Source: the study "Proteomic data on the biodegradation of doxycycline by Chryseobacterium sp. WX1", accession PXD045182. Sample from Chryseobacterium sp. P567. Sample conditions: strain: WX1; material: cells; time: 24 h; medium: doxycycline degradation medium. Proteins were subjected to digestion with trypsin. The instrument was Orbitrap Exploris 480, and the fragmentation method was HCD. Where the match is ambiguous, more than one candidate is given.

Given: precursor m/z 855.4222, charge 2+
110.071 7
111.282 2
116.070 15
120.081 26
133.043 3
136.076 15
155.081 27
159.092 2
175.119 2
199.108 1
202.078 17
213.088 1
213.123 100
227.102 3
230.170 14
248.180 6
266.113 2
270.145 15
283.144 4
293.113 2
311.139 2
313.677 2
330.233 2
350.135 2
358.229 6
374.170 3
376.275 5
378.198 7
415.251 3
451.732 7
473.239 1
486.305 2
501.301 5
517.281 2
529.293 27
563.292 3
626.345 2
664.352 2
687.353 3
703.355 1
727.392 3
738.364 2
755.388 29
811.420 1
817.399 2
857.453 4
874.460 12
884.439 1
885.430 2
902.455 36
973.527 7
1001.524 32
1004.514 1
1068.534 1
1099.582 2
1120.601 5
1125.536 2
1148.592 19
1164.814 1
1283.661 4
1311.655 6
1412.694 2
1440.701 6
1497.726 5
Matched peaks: y1 = 116.07, y2 = 213.12, y3 = 270.15, b1 = 358.23, b2 = 415.25, b3 = 529.29, b4 = 626.35, b5 = 755.39, b6 = 902.46, b7 = 1001.52, b8 = 1148.59, b9 = 1311.66, b10 = 1440.70, b11 = 1497.73, b5-NH3 = 738.36, b6-H2O = 884.44, b6-NH3 = 885.43, a1 = 330.23, a3 = 501.30, a5 = 727.39, a6 = 874.46, a7 = 973.53, a8 = 1120.60, a9 = 1283.66, a10 = 1412.69, GP internal = 155.08, PE-CO internal = 199.11, PE internal = 227.10, FY-CO internal = 283.14, YE internal = 293.11, FY internal = 311.14, YEG internal = 350.14, PEF internal = 374.17, PEFV internal = 473.24, imm(F) = 120.08, imm(Y) = 136.08, intact tag = 230.17
Proposed peptide: [TMT6plex]-QGNPEFVFYEGPP
Confidence: 99%
Calculated mass: 1708.8300 Da; Error: -0.1 ppm; Protein match: Isoleucine--tRNA ligase (ileS, A0A411DNW4); Neutral mass: 1708.830 Da; Order not shown by the fragments: none